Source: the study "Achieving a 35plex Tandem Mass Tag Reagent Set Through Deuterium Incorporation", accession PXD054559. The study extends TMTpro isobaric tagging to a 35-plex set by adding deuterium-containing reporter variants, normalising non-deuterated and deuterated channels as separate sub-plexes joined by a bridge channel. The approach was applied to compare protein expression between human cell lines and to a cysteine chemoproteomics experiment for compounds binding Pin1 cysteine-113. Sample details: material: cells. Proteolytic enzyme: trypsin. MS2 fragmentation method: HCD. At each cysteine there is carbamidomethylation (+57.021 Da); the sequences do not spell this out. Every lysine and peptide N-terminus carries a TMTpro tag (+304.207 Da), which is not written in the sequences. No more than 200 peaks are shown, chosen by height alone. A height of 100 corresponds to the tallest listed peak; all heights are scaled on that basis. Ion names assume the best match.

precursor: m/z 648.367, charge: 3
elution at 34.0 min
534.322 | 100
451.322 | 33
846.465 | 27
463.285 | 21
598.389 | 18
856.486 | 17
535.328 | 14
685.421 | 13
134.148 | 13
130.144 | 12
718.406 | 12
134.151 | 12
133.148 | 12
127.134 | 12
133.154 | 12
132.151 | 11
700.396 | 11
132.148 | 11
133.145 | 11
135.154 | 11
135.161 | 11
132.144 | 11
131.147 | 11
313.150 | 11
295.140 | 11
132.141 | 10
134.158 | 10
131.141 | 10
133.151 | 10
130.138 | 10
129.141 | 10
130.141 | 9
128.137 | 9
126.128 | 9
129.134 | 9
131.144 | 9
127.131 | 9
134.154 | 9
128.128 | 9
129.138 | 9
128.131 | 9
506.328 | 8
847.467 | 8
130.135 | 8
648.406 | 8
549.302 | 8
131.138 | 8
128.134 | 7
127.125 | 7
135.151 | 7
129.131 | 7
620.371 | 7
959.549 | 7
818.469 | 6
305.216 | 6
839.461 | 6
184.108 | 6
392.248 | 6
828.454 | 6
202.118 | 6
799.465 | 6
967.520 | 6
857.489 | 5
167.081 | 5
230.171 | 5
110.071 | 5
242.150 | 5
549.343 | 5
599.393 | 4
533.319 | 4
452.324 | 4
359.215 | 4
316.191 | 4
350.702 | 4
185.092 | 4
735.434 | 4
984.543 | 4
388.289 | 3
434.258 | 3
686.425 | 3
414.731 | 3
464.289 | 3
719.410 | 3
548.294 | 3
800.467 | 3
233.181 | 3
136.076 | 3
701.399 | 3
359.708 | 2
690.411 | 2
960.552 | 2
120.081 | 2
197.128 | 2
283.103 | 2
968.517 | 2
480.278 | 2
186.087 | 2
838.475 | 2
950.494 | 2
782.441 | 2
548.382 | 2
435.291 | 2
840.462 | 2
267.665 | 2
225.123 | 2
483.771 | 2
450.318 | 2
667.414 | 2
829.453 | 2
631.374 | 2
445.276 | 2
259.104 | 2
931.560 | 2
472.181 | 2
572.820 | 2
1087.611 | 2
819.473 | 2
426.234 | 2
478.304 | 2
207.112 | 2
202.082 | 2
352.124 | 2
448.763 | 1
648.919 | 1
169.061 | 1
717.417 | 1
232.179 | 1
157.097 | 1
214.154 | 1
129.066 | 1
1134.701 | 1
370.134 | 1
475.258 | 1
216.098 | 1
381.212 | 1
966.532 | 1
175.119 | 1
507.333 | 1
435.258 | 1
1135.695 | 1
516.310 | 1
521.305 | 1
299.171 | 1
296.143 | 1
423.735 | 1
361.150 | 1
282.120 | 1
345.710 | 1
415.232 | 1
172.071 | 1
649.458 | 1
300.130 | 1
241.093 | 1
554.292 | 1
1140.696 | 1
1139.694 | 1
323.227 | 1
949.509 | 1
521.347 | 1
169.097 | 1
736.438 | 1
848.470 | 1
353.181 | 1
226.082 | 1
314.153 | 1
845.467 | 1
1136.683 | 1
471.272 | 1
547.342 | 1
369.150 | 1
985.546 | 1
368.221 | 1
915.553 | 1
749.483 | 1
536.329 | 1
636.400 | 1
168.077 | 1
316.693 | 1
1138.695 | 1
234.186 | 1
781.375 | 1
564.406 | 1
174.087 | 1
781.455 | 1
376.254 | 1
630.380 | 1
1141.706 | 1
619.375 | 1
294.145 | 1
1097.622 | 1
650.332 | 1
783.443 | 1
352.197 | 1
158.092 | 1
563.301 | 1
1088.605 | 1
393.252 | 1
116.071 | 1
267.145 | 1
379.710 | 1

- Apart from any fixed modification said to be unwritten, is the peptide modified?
  None.

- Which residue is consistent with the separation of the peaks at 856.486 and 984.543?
  The difference is 128.057, which corresponds to glutamine (Q), residue mass 128.059.

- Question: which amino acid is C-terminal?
  Lysine, written K.

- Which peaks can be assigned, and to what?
  - b3, 534.322
- y1, 451.322
- b6, 846.465
- b2, 463.285
- y2, 598.389
- y5, 856.486
- b3 13C, 535.328
- y3, 685.421
- reporter, 134.148
- reporter, 130.144
- b5, 718.406
- reporter, 134.151
- reporter, 133.148
- reporter, 127.134
- reporter, 133.154
- reporter, 132.151
- b5-H2O, 700.396
- reporter, 132.148
- reporter, 133.145
- reporter, 135.154
- reporter, 135.161
- reporter, 132.144
- reporter, 131.147
- PSQ internal, 313.150
- PSQ-H2O internal, 295.140
- reporter, 132.141
- reporter, 134.158
- reporter, 131.141
- reporter, 133.151
- reporter, 130.138
- reporter, 129.141
- reporter, 130.141
- reporter, 128.137
- reporter, 126.128
- reporter, 129.134
- reporter, 131.144
- reporter, 127.131
- reporter, 134.154
- reporter, 128.128
- reporter, 129.138
- reporter, 128.131
- a3, 506.328
- b6 13C, 847.467
- reporter, 130.135
- reporter, 131.138
- reporter, 128.134
- reporter, 127.125
- reporter, 135.151
- reporter, 129.131
- b7, 959.549
- a6, 818.469
- tag ion, 305.216
- y5-NH3, 839.461
- b1, 392.248
- b6-H2O, 828.454
- y4, 799.465
- y6-NH3, 967.520
- y5 13C, 857.489
- PS-H2O internal, 167.081
- QL internal, 242.150
- y2 13C, 599.393
- y1 13C, 452.324
- PS internal, 185.092
- y6, 984.543
- y3 13C, 686.425
- b2 13C, 464.289
- b5 13C, 719.410
- y4 13C, 800.467
- b5-H2O 13C, 701.399
- a5, 690.411
- b7 13C, 960.552
- F immonium, 120.081
- y6-NH3 13C, 968.517
- QG internal, 186.087
- y5-H2O, 838.475
- y4-NH3, 782.441
- a2, 435.291
- y5-NH3 13C, 840.462
- y6-H2O²⁺, 483.771
- y3-H2O, 667.414
- b6-H2O 13C, 829.453
- b4, 631.374
- b2-H2O, 445.276
- GNS internal, 259.104
- a7, 931.560
- b8, 1087.611
- a6 13C, 819.473
- PSQL internal, 426.234
- NS internal, 202.082
- PS-CO internal, 157.097
- QL-CO internal, 214.154
- SQ internal, 216.098
- y6-H2O, 966.532
- a3 13C, 507.333
- b3-H2O, 516.310
- LQG internal, 299.171
- PSQ-H2O internal 13C, 296.143
- GN internal, 172.071
- QGN internal, 300.130
- GNS-H2O internal, 241.093
- PSQLQ internal, 554.292
- AP internal, 169.097
- b6 13C2, 848.470
- PSQ internal 13C, 314.153
- y6 13C, 985.546
- b3 13C2, 536.329
- NS-CO internal, 174.087
- y4-H2O, 781.455
- y7, 1097.622
- y4-NH3 13C, 783.443
- QG-CO internal, 158.092
- b8 13C, 1088.605
- b1 13C, 393.252

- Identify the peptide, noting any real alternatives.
  SAAPSQLQGNSFK
Match probability: 0.99

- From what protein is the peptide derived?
  DNA repair and recombination protein RAD54B (RAD54B, Q9Y620), residues 4 to 16.